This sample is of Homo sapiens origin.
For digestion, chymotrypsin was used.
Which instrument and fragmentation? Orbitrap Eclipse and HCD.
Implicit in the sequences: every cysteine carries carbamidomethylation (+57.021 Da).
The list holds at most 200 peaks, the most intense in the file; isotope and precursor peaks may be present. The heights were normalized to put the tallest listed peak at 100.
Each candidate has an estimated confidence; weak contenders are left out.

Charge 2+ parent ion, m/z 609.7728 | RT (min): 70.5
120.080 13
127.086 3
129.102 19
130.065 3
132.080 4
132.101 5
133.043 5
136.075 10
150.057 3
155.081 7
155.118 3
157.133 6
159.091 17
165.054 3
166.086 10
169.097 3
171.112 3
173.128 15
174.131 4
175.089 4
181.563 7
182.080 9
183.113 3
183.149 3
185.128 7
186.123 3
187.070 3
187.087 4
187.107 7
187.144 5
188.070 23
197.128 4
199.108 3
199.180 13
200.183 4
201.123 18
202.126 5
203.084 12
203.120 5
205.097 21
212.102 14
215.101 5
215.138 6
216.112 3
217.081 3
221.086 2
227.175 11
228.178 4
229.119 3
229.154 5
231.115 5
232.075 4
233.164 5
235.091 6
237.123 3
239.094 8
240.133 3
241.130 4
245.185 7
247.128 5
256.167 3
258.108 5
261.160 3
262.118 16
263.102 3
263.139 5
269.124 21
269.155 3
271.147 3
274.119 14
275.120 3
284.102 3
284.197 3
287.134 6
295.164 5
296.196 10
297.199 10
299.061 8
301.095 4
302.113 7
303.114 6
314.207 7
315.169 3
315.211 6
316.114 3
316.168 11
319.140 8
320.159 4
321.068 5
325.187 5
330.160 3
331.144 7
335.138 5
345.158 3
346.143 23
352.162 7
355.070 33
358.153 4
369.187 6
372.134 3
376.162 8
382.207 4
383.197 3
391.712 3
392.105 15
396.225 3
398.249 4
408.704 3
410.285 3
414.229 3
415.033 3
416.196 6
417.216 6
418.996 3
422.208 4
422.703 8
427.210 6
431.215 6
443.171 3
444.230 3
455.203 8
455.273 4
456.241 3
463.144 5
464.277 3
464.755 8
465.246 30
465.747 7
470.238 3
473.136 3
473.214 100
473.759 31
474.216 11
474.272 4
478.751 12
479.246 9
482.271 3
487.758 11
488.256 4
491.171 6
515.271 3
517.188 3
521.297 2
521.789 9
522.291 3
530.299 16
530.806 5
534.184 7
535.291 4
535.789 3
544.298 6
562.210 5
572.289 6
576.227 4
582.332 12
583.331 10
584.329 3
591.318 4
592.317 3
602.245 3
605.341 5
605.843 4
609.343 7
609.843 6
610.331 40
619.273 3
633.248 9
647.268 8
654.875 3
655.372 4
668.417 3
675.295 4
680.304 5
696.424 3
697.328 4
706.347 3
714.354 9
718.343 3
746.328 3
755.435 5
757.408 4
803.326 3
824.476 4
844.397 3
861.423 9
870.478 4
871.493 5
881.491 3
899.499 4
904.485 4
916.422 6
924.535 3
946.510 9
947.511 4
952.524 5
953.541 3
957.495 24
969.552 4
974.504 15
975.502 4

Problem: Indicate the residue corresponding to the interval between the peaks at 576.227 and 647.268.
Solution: It works out to 71.041, which fits alanine (A) (residue mass 71.037).

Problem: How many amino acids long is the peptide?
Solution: 12 residues.

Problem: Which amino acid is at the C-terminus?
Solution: Tryptophan, symbol W.

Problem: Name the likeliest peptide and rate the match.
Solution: LAACCAVPGGGW
Estimated probability: 0.99

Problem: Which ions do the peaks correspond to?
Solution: y1 (205.097) | y2 (262.118) | y3 (319.140) | y4 (376.162) | y5 (473.214) | y6 (572.289) | b2 (185.128) | b3 (256.167) | b4 (416.196) | b5 (576.227) | b6 (647.268) | b7 (746.328) | y1-H2O (187.087) | y4-H2O (358.153) | a2 (157.133) | a6 (619.273) | imm. C(cam) (133.043) | imm. W (159.091) | y5+i (474.216)

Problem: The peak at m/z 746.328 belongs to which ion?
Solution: m/z 746.328: b7, the first 7 residues (LAACCAV), charge 1+.